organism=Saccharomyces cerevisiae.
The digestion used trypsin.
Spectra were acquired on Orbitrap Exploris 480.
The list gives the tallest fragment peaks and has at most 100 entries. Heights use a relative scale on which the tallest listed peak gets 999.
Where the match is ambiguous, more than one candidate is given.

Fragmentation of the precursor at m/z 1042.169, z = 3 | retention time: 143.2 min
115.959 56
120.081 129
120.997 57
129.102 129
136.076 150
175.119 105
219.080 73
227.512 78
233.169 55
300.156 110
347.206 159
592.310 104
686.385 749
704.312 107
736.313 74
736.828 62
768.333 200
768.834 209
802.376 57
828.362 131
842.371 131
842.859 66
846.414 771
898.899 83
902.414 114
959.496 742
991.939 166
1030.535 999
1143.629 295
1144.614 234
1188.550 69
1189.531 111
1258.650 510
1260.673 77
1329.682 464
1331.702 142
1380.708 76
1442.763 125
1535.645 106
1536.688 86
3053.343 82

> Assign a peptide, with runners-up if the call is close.
YKNSVYM(ox)GSAAM(ox)AEFLADIALC(cam)PLEATR
Est. probability: 0.99

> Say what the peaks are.
y1+ (175.119) | y3+ (347.206) | y6+ (686.385) | y7+ (846.414) | y8+ (959.496) | y9+ (1030.535) | y10+ (1143.629) | y11+ (1258.650) | y12+ (1329.682) | y13+ (1442.763) | b5+ (592.310) | b7+ (902.414) | b11+ (1188.550) | b14+ (1535.645) | b14++ (768.333) | internal AM(ox) (219.080) | internal LAD (300.156) | F immonium (120.081) | Y immonium (136.076) | b14++ iso1 (768.834)

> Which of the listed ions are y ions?
y1, y3, y6, y7, y8, y9, y10, y11, y12 and y13.

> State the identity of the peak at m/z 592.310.
You are looking at b5+ at m/z 592.310, which corresponds to the first 5 residues (YKNSV), charge 1+.

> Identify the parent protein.
Mitochondrial phosphate carrier protein (MIR1, P23641), residues 113 to 140.